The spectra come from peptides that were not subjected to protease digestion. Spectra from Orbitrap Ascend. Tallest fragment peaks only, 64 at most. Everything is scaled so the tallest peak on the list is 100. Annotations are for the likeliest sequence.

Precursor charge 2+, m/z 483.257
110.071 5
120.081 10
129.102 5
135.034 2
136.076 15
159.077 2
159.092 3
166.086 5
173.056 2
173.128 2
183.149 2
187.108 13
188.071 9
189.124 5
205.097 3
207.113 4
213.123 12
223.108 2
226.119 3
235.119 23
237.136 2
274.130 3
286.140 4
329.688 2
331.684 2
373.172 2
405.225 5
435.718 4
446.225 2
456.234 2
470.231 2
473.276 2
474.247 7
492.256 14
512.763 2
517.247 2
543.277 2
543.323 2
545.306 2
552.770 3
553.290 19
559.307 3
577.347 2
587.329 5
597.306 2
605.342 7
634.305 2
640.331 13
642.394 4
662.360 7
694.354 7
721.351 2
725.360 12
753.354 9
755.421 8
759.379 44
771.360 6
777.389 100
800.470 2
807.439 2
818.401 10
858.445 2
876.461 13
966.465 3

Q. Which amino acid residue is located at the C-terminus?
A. Alanine (A).

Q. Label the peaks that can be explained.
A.
imm H: 110.071
int GD: 173.056
y2: 189.124
b2: 235.119
b3-H2O: 274.130
y3-H2O: 286.140
b7++: 331.684
int SIGD: 373.172
b4: 405.225
b5: 492.256
y6-H2O: 543.277
a6: 577.347
b6-H2O: 587.329
b6: 605.342
b7: 662.360
b8-H2O: 759.379
b8: 777.389
b9-H2O: 858.445
b9: 876.461

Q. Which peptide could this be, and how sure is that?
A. HPGLSIGDVA
Est. probability: 0.99
Likely co-fragmented peptide: KTSELYQKTYW, charge 3, m/z 482.91; its peaks: y1 205.097, b4 446.225, b5 559.307, y4 597.306, y5 725.360